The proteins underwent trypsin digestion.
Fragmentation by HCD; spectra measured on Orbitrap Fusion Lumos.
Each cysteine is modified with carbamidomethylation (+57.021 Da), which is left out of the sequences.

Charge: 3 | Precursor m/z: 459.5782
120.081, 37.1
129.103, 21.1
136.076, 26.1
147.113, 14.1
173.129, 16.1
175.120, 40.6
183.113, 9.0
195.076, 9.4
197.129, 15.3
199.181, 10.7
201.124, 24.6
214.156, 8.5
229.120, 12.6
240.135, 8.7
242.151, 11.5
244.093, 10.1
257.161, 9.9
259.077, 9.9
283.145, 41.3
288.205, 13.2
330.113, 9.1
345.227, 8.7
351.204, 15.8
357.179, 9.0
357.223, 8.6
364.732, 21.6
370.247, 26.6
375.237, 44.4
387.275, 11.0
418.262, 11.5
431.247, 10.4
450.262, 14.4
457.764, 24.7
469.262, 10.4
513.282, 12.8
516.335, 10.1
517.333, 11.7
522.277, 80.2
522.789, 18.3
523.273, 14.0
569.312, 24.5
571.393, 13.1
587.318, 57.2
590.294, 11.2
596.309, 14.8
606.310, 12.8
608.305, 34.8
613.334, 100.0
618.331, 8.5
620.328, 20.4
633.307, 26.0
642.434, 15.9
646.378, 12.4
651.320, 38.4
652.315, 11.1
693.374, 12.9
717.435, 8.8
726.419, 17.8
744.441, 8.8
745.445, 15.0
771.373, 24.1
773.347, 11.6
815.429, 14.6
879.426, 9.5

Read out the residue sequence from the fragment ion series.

From precursor m/z 459.5782 and charge 3+, the neutral mass comes to 1375.713 Da.

y ladder, starting at 19.018 for water plus a proton, read from the C-terminus:
y1 175.120: +156.102 = R
y2 288.205: +113.085 = L/I
y3 375.237: +87.032 = S
y4 522.277: +147.040 = M(+15.99)
y5 651.320: +129.043 = E
y7 879.426: +228.106 = perhaps D + L/I, or E + V, or M + P (order unknown)
Step from the final y ion to the whole peptide (MH+): 497.29 = a stretch that the mass alone does not identify

b-ion ladder, read starting at the N-terminus, from a single proton (1.007):
b2 257.161: +256.154 = perhaps K + Q (order unknown)
b3 370.247: +113.086 = L/I
b5 613.334: +243.087 = perhaps D + Q, or E + N, or G + W (order unknown)
b6 726.419: +113.085 = L/I

b 370.247 plus y 879.426 differs from the neutral mass plus two protons by 128.05 = Q
b 613.334 plus y 879.426 differs from the neutral mass plus two protons by 115.03 = D

So far the sequence reads {256.154}LQDLEM[+15.9949]SLR, with masses in place of the unread parts. I and L are not distinguished.

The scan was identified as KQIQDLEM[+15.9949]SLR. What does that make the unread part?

The gap of 256.154 is KQ, calculated 256.154.
Peptide mass: 1375.713 Da (calculated).

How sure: high, 99%
Fragment matches:
120.081 b2-H2O(2+)
175.120 y1
240.135 b2-NH3
257.161 b2
288.205 y2
357.179 IQD internal
357.223 y3-H2O
370.247 b3
375.237 y3
522.277 y4
587.318 y5-CH4SO
596.309 b5-NH3
613.334 b5
633.307 y5-H2O
651.320 y5
726.419 b6
815.429 y7-CH4SO
879.426 y7